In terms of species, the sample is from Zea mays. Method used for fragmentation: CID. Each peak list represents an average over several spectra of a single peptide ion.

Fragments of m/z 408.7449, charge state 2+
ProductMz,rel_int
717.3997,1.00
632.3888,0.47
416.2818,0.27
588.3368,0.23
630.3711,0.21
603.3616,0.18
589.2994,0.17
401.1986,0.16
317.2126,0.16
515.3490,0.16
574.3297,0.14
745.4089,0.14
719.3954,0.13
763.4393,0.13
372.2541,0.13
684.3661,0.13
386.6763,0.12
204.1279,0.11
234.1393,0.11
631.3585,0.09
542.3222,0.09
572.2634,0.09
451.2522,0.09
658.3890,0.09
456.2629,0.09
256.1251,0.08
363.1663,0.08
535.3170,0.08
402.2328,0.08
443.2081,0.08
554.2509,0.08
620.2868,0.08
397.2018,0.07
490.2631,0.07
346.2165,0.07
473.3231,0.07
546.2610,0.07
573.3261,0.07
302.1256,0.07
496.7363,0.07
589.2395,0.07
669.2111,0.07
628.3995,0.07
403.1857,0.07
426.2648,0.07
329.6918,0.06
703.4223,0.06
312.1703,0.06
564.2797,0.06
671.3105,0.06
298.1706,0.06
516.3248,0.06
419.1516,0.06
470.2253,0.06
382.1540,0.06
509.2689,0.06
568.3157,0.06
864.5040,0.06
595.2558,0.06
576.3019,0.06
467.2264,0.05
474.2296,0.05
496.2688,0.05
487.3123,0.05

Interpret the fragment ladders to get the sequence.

The precursor ion at m/z 408.7449 carries charge 2+, so its neutral mass is 815.475 Da.

y ladder (C-terminus first), start = water + proton (19.018):
y2 204.1279: +185.1101 = possibly G + K (order not shown)
y3 317.2126: +113.0847 = L/I
y4 416.2818: +99.0692 = V
y5 515.3490: +99.0672 = V
y6 630.3711: +115.0221 = D
y7 717.3997: +87.0286 = S
What remains between the final y ion and the whole peptide (MH+)? 99.08 = V

Here is the b series, read from the N-terminus and starting from a proton (1.007):
b ion 302.1256: +301.1183 = possibly D + W (order not shown)
b ion 401.1986: +99.0730 = V

The steps fix VSDVVL<185.1101>, where a mass stands for residues that they leave open. Mass does not tell L from I, so L stands for either.

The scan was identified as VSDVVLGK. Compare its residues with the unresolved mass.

GK weighs 185.116, for the gap of 185.1101.
The whole peptide comes to 815.475 Da, against 815.475 measured.

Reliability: high, 99%
Peak identities: 204.13 -> y2 | 302.13 -> b3 | 317.21 -> y3 | 401.20 -> b4 | 416.28 -> y4 | 515.35 -> y5 | 630.37 -> y6 | 717.40 -> y7